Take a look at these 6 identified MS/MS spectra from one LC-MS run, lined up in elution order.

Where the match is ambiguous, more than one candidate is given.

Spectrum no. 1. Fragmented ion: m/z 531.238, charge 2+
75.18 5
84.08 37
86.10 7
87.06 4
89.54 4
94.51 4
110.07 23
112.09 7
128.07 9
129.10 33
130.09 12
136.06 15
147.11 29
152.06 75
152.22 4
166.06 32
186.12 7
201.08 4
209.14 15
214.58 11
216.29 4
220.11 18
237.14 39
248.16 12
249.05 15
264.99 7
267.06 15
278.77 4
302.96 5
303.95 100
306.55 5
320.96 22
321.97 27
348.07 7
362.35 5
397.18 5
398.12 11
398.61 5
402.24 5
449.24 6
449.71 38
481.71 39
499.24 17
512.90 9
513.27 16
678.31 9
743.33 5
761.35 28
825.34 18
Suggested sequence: VHM(ox)NDNSTK
Probability correct: 0.99
Alternatives: nothing close
Explained intensity: 43%; Cleavages seen: 6 of 8; Order not shown by the fragments: N4-D5, N6-S7
Assignments:
75.18 5 none
84.08 37 Imm-K-NH3
86.10 7 none
87.06 4 Imm-N
89.54 4 none
94.51 4 none
110.07 23 Imm-H
112.09 7 none
128.07 9 none
129.10 33 y1-H2O
130.09 12 y1-NH3
136.06 15 none
147.11 29 y1
152.06 75 none
152.22 4 none
166.06 32 none
186.12 7 none
201.08 4 none
209.14 15 a2
214.58 11 none
216.29 4 none
220.11 18 none
237.14 39 b2
248.16 12 y2
249.05 15 none
264.99 7 none
267.06 15 none
278.77 4 none
302.96 5 none
303.95 100 none
306.55 5 none
320.96 22 none
321.97 27 none
348.07 7 none
362.35 5 none
397.18 5 none
398.12 11 none
398.61 5 none
402.24 5 none
449.24 6 y4
449.71 38 y8-CH4SO^2+
481.71 39 y8^2+
499.24 17 parent-CH4SO^2+
512.90 9 none
513.27 16 none
678.31 9 y6
743.33 5 none
761.35 28 y7-CH4SO
825.34 18 y7

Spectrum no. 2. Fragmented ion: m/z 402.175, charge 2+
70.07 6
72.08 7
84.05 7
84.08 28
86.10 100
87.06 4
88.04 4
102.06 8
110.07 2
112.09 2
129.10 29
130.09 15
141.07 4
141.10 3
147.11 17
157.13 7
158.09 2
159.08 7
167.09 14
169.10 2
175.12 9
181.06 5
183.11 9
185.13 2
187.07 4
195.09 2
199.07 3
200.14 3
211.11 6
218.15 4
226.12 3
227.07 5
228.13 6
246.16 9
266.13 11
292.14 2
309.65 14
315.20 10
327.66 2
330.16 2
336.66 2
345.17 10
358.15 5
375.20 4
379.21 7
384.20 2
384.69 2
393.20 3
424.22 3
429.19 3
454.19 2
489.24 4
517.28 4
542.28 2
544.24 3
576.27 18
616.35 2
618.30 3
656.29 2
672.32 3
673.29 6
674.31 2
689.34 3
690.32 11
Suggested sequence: EDEDPAK
Probability correct: 0.90
Alternatives: nothing close
Explained intensity: 29%; Cleavages seen: 4 of 6; Order not shown by the fragments: D2-D4
Assignments:
70.07 6 Imm-P
72.08 7 none
84.05 7 Imm-E-H2O
84.08 28 Imm-K-NH3
86.10 100 none
87.06 4 none
88.04 4 Imm-D
102.06 8 a1
110.07 2 none
112.09 2 none
129.10 29 y1-H2O
130.09 15 y1-NH3
141.07 4 none
141.10 3 none
147.11 17 y1
157.13 7 none
158.09 2 none
159.08 7 none
167.09 14 none
169.10 2 none
175.12 9 none
181.06 5 none
183.11 9 none
185.13 2 none
187.07 4 none
195.09 2 none
199.07 3 none
200.14 3 y2-H2O
211.11 6 none
218.15 4 y2
226.12 3 none
227.07 5 b2-H2O
228.13 6 none
246.16 9 none
266.13 11 none
292.14 2 none
309.65 14 none
315.20 10 y3
327.66 2 none
330.16 2 none
336.66 2 none
345.17 10 none
358.15 5 none
375.20 4 none
379.21 7 none
384.20 2 none
384.69 2 none
393.20 3 none
424.22 3 none
429.19 3 none
454.19 2 none
489.24 4 none
517.28 4 none
542.28 2 none
544.24 3 none
576.27 18 none
616.35 2 none
618.30 3 none
656.29 2 y6-H2O
672.32 3 none
673.29 6 none
674.31 2 y6
689.34 3 none
690.32 11 none

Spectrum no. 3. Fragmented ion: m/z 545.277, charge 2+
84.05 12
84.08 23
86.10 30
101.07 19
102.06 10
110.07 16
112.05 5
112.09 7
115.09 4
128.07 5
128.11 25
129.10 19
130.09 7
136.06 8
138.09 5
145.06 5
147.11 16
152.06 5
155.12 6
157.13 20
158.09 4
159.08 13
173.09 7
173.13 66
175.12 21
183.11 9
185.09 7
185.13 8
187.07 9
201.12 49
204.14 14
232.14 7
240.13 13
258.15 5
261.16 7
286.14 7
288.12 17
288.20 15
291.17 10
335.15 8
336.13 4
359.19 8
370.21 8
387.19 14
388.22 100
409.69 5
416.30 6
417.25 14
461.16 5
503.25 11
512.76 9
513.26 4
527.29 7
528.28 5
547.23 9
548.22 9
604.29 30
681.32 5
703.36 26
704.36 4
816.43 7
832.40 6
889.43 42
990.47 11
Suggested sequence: VTGEVTDPSGK
Probability correct: 0.99
Alternatives: nothing close
Explained intensity: 63%; Cleavages seen: 10 of 10; Order not shown by the fragments: none
Assignments:
84.05 12 Imm-E-H2O
84.08 23 Imm-K-NH3
86.10 30 none
101.07 19 none
102.06 10 Imm-E
110.07 16 none
112.05 5 none
112.09 7 none
115.09 4 none
128.07 5 none
128.11 25 none
129.10 19 y1-H2O
130.09 7 y1-NH3
136.06 8 none
138.09 5 none
145.06 5 int SG
147.11 16 y1
152.06 5 none
155.12 6 none
157.13 20 none
158.09 4 none
159.08 13 int TG
173.09 7 none
173.13 66 a2
175.12 21 none
183.11 9 b2-H2O
185.09 7 int PS
185.13 8 none
187.07 9 int GE
201.12 49 b2
204.14 14 y2
232.14 7 none
240.13 13 b3-H2O
258.15 5 b3
261.16 7 none
286.14 7 int GEV
288.12 17 int TGE
288.20 15 none
291.17 10 y3
335.15 8 none
336.13 4 none
359.19 8 a4
370.21 8 y4-H2O
387.19 14 b4
388.22 100 y4
409.69 5 none
416.30 6 none
417.25 14 none
461.16 5 none
503.25 11 y5
512.76 9 none
513.26 4 none
527.29 7 none
528.28 5 none
547.23 9 none
548.22 9 none
604.29 30 y6
681.32 5 none
703.36 26 y7
704.36 4 none
816.43 7 none
832.40 6 y8
889.43 42 y9
990.47 11 y10

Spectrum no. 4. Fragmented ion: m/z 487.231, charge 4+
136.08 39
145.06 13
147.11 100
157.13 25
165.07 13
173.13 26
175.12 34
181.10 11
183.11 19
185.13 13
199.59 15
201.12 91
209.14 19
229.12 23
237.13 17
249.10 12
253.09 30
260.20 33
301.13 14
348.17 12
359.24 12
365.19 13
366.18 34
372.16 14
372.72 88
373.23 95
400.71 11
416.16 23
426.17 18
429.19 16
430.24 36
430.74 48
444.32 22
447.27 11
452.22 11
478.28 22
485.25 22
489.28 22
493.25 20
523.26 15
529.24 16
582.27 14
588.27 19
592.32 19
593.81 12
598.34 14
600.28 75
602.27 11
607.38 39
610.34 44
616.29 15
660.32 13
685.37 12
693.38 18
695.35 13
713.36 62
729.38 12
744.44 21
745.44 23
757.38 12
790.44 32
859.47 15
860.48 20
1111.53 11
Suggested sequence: SGVYQHVTGEMM(ox)GGHAIR
Probability correct: 0.85
Alternatives: another sequence or form, 0.15
Explained intensity: 12%; Cleavages seen: 6 of 17; Order not shown by the fragments: S1-G2, V3-V7, T8-M11, G13-H15, A16-I17
Assignments:
136.08 39 Imm-Y
145.06 13 b2
147.11 100 none
157.13 25 none
165.07 13 none
173.13 26 none
175.12 34 y1
181.10 11 none
183.11 19 none
185.13 13 none
199.59 15 none
201.12 91 none
209.14 19 none
229.12 23 none
237.13 17 none
249.10 12 none
253.09 30 none
260.20 33 none
301.13 14 none
348.17 12 none
359.24 12 y3
365.19 13 none
366.18 34 none
372.16 14 none
372.72 88 none
373.23 95 none
400.71 11 none
416.16 23 none
426.17 18 none
429.19 16 none
430.24 36 none
430.74 48 none
444.32 22 none
447.27 11 none
452.22 11 none
478.28 22 none
485.25 22 none
489.28 22 none
493.25 20 none
523.26 15 none
529.24 16 none
582.27 14 none
588.27 19 y11^2+
592.32 19 none
593.81 12 none
598.34 14 none
600.28 75 none
602.27 11 none
607.38 39 none
610.34 44 y6
616.29 15 none
660.32 13 none
685.37 12 none
693.38 18 y7-CH4SO
695.35 13 none
713.36 62 none
729.38 12 none
744.44 21 none
745.44 23 none
757.38 12 y7
790.44 32 none
859.47 15 none
860.48 20 none
1111.53 11 none

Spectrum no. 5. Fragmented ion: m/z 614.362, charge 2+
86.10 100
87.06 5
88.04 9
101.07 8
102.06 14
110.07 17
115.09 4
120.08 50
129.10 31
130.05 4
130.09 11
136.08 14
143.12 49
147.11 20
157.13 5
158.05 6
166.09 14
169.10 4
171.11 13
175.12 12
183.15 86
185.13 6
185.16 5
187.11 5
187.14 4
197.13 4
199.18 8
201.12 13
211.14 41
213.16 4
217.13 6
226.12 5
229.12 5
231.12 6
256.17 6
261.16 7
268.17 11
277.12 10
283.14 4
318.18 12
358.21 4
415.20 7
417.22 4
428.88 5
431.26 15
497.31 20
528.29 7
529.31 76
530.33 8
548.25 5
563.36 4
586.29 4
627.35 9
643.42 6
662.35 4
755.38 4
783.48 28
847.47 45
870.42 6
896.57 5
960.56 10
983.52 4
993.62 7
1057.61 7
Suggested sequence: GIPIGM(ox)LVLGNK
Probability correct: 0.99
Alternatives: nothing close
Explained intensity: 69%; Cleavages seen: 9 of 11; Order not shown by the fragments: G1-I2, G5-M6
Assignments:
86.10 100 Imm-L/I
87.06 5 Imm-N
88.04 9 none
101.07 8 none
102.06 14 none
110.07 17 none
115.09 4 none
120.08 50 none
129.10 31 y1-H2O
130.05 4 none
130.09 11 y1-NH3
136.08 14 none
143.12 49 a2
147.11 20 y1
157.13 5 none
158.05 6 none
166.09 14 none
169.10 4 none
171.11 13 b2
175.12 12 none
183.15 86 int IP-CO
185.13 6 none
185.16 5 int LV-CO
187.11 5 none
187.14 4 none
197.13 4 none
199.18 8 none
201.12 13 none
211.14 41 int IP
213.16 4 int LV
217.13 6 none
226.12 5 none
229.12 5 none
231.12 6 none
256.17 6 none
261.16 7 y2
268.17 11 b3
277.12 10 none
283.14 4 none
318.18 12 y3
358.21 4 none
415.20 7 int PIGM(ox)
417.22 4 int GM(ox)LV
428.88 5 none
431.26 15 y4
497.31 20 y10-CH4SO^2+
528.29 7 int PIGM(ox)L
529.31 76 y10^2+
530.33 8 y5
548.25 5 none
563.36 4 none
586.29 4 none
627.35 9 int PIGM(ox)LV
643.42 6 y6
662.35 4 none
755.38 4 none
783.48 28 y8-CH4SO
847.47 45 y8
870.42 6 none
896.57 5 none
960.56 10 y9
983.52 4 none
993.62 7 y10-CH4SO
1057.61 7 y10

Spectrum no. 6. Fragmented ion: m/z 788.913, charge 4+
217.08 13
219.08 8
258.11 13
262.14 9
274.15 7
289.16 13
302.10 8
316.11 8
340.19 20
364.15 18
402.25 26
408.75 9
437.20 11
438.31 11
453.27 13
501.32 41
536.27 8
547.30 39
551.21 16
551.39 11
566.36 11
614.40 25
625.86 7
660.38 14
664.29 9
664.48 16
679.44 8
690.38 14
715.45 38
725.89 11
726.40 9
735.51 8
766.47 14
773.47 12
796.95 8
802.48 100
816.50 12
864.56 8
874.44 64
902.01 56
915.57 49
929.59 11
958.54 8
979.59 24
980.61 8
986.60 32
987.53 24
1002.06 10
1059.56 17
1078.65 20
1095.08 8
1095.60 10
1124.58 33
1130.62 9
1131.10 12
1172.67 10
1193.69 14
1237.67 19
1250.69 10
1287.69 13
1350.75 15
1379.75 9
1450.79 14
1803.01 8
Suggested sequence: GISEFIVM(ox)AADAEPLEIILHLPLLC(cam)EDK
Probability correct: 0.99
Alternatives: nothing close
Explained intensity: 35%; Cleavages seen: 13 of 27; Order not shown by the fragments: G1-A9, A12-E13, P14-L15, E16-I17, P22-L23, C25-E26, D27-K28
Assignments:
217.08 13 none
219.08 8 none
258.11 13 int AAD
262.14 9 y2
274.15 7 none
289.16 13 none
302.10 8 none
316.11 8 int DAE
340.19 20 int EPL
364.15 18 int SEF
402.25 26 none
408.75 9 none
437.20 11 none
438.31 11 none
453.27 13 int PLEI
501.32 41 none
536.27 8 none
547.30 39 none
551.21 16 y4
551.39 11 none
566.36 11 int PLEII
614.40 25 none
625.86 7 none
660.38 14 none
664.29 9 y5
664.48 16 none
679.44 8 int PLEIIL
690.38 14 none
715.45 38 none
725.89 11 none
726.40 9 none
735.51 8 none
766.47 14 none
773.47 12 none
796.95 8 y13^2+
802.48 100 none
816.50 12 none
864.56 8 none
874.44 64 y7
902.01 56 y15^2+
915.57 49 none
929.59 11 none
958.54 8 none
979.59 24 none
980.61 8 none
986.60 32 none
987.53 24 y8
1002.06 10 y17^2+
1059.56 17 y18^2+
1078.65 20 none
1095.08 8 y19^2+
1095.60 10 none
1124.58 33 y9
1130.62 9 none
1131.10 12 b21-H2O^2+
1172.67 10 none
1193.69 14 none
1237.67 19 y10
1250.69 10 none
1287.69 13 none
1350.75 15 y11
1379.75 9 none
1450.79 14 none
1803.01 8 y15
Likely co-fragmented peptide: KPLVIIAEDVDGEALSTLVLNR, charge 3, m/z 789.12; its peaks: 289.16 is y2, 402.25 is y3, 438.31 is b4, 501.32 is y4, 551.39 is b5, 614.40 is y5, 664.48 is b6, 715.45 is y6, 735.51 is b7, 802.48 is y7, 864.56 is b8, 915.57 is y8, 979.59 is b9, 986.60 is y9, 1078.65 is b10, 1172.67 is y11, 1193.69 is b11, 1287.69 is y12, 1379.75 is b13, 1450.79 is b14

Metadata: The origin of the sample is Homo sapiens. Experimental condition: time: 7 h; method: label-free. Proteolytic enzyme: trypsin. Peptides were fragmented with HCD.